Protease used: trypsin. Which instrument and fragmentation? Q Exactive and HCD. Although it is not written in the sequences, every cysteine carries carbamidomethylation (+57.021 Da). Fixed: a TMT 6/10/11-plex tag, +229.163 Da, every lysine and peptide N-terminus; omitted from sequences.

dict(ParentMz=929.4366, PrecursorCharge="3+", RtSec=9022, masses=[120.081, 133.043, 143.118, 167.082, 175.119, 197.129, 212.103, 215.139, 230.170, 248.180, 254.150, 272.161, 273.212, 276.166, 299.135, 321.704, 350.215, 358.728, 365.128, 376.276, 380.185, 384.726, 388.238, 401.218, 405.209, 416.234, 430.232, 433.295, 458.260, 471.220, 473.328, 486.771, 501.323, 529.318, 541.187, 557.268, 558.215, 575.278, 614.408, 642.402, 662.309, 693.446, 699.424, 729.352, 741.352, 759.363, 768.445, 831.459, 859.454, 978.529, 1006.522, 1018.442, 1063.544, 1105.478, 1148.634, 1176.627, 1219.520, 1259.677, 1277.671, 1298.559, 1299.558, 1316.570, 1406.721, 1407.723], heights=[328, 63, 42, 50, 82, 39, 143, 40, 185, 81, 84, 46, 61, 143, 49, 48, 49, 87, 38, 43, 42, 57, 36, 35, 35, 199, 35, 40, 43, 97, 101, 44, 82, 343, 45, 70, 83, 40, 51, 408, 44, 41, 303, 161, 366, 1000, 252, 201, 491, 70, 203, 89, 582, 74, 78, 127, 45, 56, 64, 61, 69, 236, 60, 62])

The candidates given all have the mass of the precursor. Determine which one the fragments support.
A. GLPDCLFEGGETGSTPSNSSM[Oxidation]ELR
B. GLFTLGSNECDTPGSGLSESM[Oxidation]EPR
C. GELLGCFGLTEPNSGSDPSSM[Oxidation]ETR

It is C, GELLGCFGLTEPNSGSDPSSM[Oxidation]ETR. Series b and y, matched ions: 1 for A, 3 for B and 13 for C.

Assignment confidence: 0.90
Interpreted peaks:
120.081  immonium F
133.043  immonium C(cam)
175.119  y(1)
197.129  internal LT-H2O
212.103  internal PN
215.139  internal LT
230.170  whole tag
254.150  internal GLT-H2O
272.161  internal GLT
276.166  y(2)
299.135  internal PNS
365.128  internal GCF
388.238  a(2)
405.209  y(3)
416.234  b(2)
501.323  a(3)
529.318  b(3)
558.215  internal PNSGSD
575.278  y(5)-CH4SO
614.408  a(4)
642.402  b(4)
662.309  y(6)-CH4SO
699.424  b(5)
759.363  y(7)-CH4SO
831.459  a(6)
859.454  b(6)
978.529  a(7)
1006.522  b(7)
1018.442  y(10)-CH4SO
1063.544  b(8)
1105.478  y(11)-CH4SO
1148.634  a(9)
1176.627  b(9)
1219.520  y(12)-CH4SO
1277.671  b(10)
1316.570  y(13)-CH4SO
1406.721  b(11)
1407.723  b(11) isotope